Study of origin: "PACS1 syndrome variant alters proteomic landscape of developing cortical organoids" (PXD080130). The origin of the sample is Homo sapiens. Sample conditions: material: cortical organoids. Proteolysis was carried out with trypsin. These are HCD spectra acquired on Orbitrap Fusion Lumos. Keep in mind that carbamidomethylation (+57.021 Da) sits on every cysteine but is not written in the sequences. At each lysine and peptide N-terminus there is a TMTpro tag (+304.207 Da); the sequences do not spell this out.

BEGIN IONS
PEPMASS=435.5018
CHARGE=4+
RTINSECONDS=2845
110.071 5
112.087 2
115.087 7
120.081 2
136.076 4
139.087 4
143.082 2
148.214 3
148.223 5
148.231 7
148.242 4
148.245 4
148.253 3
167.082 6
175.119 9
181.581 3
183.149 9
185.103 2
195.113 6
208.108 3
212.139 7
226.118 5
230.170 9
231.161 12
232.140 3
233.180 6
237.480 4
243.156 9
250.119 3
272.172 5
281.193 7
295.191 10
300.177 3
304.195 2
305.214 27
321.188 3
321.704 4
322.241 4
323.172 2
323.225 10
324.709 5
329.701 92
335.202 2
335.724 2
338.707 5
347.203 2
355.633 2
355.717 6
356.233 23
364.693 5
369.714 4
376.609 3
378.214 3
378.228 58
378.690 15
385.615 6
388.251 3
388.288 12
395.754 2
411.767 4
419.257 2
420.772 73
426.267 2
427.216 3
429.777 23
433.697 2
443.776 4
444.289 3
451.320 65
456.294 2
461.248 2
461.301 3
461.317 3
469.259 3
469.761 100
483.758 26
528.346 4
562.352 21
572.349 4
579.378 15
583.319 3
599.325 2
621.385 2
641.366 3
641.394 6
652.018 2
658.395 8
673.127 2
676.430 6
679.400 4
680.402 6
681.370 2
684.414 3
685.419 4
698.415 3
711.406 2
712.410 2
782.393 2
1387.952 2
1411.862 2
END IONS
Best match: RQS[Phospho]PLPPQK, probability 99%
Mods: phosphorylation on S3 | Chemical formula: C62[13C]14H130N17[15N]4O22P | Mass error: -0.4 ppm | Intensity explained: 41% | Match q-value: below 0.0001 | Source protein: Protein SET (SET, Q01105) | Position in protein: 5-13 | Order not fixed by the main ion series: none
Peak annotations: R-NH3 immonium 112.087 | b1++ 231.161 | b2++ 295.191 | cleaved tag 305.214 | int. PPQ 323.172 | b3-H3PO4++ 329.701 | b4-H3PO4++ 378.228 | b3++ 378.690 | b4++ 427.216 | y1+ 451.320 | b1+ 461.317 | b5++ 483.758 | y2-NH3+ 562.352 | b2-NH3+ 572.349 | y2+ 579.378 | b3-H3PO4+ 658.395 | y3+ 676.430